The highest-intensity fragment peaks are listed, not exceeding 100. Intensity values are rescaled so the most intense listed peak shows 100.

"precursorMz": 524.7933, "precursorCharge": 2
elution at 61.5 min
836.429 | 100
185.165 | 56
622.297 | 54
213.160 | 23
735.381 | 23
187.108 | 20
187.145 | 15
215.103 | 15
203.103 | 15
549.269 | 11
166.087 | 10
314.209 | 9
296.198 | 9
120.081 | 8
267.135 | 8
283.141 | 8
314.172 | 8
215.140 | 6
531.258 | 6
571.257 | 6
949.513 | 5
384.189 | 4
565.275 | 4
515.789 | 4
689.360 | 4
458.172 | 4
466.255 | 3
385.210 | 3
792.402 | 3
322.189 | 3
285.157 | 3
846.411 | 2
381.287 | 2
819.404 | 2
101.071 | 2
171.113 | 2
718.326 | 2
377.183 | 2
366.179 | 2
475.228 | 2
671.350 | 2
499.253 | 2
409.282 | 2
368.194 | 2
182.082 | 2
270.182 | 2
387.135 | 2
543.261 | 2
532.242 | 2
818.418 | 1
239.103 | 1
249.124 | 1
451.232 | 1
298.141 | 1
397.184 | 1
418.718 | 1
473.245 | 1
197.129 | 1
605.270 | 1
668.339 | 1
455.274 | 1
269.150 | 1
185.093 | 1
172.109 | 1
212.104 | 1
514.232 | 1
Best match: VITIGNERF
Estimated confidence: almost certain, 99%
Alternatives: nothing close
Molecular formula: C47H77N13O14
Monoisotopic mass: 1047.5713 Da
Error: +0.7 ppm
Precursor neutral mass: 1047.572 Da
Stretches of unproven order: none
Peak identities: 166.087 is y1; 322.189 is y2; 451.232 is y3; 565.275 is y4; 283.141 is y4^2; 622.297 is y5; 735.381 is y6; 368.194 is y6^2; 836.429 is y7; 418.718 is y7^2; 949.513 is y8; 213.160 is b2; 314.209 is b3; 605.270 is y5-17; 818.418 is y7-18; 819.404 is y7-17; 466.255 is y8-18^2; 296.198 is b3-18; 409.282 is b4-18; 185.165 is a2; 515.789 is p-18^2; 171.113 is internal IG; 187.145 is internal IT-28; 197.129 is internal IT-18; 215.140 is internal IT; 285.157 is internal IGN; 120.081 is immonium F

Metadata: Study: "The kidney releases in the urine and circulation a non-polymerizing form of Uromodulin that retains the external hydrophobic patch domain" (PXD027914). The sample was prepared from Homo sapiens. The protease here was chymotrypsin. For these spectra the fragmentation method was HCD.